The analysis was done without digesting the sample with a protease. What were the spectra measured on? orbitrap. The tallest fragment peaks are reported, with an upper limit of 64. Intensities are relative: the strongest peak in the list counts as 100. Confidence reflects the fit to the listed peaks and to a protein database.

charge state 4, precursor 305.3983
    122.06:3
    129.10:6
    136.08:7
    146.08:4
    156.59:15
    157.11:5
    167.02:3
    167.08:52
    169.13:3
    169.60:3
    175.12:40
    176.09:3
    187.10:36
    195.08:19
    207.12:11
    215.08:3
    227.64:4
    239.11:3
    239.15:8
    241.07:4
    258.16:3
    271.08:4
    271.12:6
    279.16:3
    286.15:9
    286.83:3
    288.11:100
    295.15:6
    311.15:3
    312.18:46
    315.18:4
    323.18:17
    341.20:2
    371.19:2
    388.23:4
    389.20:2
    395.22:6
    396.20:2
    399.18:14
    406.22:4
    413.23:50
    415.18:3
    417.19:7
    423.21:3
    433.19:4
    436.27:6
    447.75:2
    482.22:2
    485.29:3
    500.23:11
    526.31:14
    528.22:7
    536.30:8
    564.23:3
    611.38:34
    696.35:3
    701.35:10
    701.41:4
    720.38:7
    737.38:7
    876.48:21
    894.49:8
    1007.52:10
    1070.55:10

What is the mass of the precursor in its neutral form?
1217.564 Da, the result of (m/z minus 1.00728) times 4.

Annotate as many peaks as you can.
413.23: y3 | 312.18: y2 | 175.12: y1 | 156.59: y2²⁺ | 526.31: y4 | 399.18: b3-H2O | 207.12: y3²⁺ | 894.49: y7-CH4SO | 528.22: b4-H2O | 417.19: b3 | 395.22: y3-H2O | 295.15: y2-NH3 | 157.11: y1-H2O | 433.19: int. REM(ox) | 564.23: int. MREM(ox) | 415.18: int. REM(ox)-H2O | 389.20: a3 | 396.20: y3-NH3

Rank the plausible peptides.
EMREM(ox)LTHR (confidence 0.95); alternatively EM(ox)REMLTHR (confidence 0.05)

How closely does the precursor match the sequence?
Referenced to the computed m/z of 305.3984, the error is -0.3 ppm.

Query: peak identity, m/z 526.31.
m/z 526.31 corresponds to y4, i.e. the last 4 residues (LTHR), charge 1+.

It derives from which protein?
Hypoxia-inducible factor 1-alpha (HIF1A, Q16665), residues 143 to 151.